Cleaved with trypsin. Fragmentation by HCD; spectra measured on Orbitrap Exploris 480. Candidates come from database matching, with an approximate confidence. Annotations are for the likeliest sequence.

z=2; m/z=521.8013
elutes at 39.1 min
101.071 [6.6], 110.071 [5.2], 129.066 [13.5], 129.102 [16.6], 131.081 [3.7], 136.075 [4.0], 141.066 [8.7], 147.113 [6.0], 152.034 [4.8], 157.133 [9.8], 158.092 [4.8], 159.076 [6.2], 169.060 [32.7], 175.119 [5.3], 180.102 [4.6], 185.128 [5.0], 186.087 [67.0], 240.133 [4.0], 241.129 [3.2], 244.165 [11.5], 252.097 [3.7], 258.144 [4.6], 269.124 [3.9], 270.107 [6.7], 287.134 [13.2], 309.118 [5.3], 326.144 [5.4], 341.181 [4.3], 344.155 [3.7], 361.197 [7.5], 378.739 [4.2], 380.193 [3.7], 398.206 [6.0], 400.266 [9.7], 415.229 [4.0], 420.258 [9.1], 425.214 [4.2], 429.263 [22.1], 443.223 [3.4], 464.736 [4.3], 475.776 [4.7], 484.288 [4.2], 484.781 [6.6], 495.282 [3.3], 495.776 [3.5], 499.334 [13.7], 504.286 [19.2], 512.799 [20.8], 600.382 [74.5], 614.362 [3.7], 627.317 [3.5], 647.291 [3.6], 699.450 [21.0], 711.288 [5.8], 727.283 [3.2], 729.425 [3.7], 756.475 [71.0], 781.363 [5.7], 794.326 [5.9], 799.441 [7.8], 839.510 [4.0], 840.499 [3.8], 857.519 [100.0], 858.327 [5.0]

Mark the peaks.
101.071: imm. Q, 129.102: y1-H2O, 131.081: TG-CO internal, 141.066: TG-H2O internal, 147.113: y1, 158.092: a2, 159.076: TG internal, 169.060: b2-NH3, 186.087: b2, 240.133: TGV-H2O internal, 244.165: y2, 258.144: TGV internal, 269.124: b3-H2O, 270.107: b3-NH3, 287.134: b3, 326.144: b4-H2O, 344.155: b4, 378.739: y7++, 400.266: y3, 415.229: a5, 420.258: y8-H2O++, 425.214: b5-H2O, 429.263: y8++, 443.223: b5, 484.288: y9-H2O++, 484.781: y9-NH3++, 499.334: y4, 512.799: p-H2O++, 600.382: y5, 699.450: y6, 756.475: y7, 799.441: b8, 839.510: y8-H2O, 840.499: y8-NH3, 857.519: y8

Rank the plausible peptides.
GQTGVTVRPK [secure]

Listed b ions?
b2, b3, b4, b5 and b8.